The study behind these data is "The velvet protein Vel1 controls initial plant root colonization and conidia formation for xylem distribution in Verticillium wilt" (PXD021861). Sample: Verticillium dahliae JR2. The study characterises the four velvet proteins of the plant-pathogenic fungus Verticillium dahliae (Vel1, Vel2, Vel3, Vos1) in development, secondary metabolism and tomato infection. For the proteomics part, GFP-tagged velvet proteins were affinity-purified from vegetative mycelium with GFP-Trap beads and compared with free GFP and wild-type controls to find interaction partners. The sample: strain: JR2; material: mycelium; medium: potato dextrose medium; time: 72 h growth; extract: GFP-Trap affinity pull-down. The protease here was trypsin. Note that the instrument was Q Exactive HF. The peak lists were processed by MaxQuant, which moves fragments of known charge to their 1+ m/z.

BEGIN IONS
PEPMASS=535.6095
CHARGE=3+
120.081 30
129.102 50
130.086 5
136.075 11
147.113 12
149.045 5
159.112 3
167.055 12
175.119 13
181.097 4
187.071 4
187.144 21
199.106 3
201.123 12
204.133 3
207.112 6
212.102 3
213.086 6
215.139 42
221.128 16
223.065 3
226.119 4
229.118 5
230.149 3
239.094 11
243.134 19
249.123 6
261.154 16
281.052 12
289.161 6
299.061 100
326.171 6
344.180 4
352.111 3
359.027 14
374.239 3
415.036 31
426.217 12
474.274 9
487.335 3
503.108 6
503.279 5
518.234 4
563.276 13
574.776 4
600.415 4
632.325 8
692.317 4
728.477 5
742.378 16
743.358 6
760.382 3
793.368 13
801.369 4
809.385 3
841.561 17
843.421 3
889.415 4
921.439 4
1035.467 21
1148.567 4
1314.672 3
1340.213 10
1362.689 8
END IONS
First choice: IETLLNQTEHHNR
Confidence: very high, 99%
Elemental formula: C67H109N23O23; Precursor mass error: +0.0 ppm; Intensity explained: 25%; Cleavages seen: 11 of 12; Observed mass: 1603.807 Da; Order not shown by the fragments: I1-E2
Peak labels:
175.119  y(1)
215.139  a(2)
243.134  b(2)
289.161  y(2)
326.171  b(3)-H2O
344.180  b(3)
426.217  y(3)
518.234  y(8)++
563.276  y(4)
574.776  y(9)++
692.317  y(5)
793.368  y(6)
921.439  y(7)
1035.467  y(8)
1148.567  y(9)
1362.689  y(11)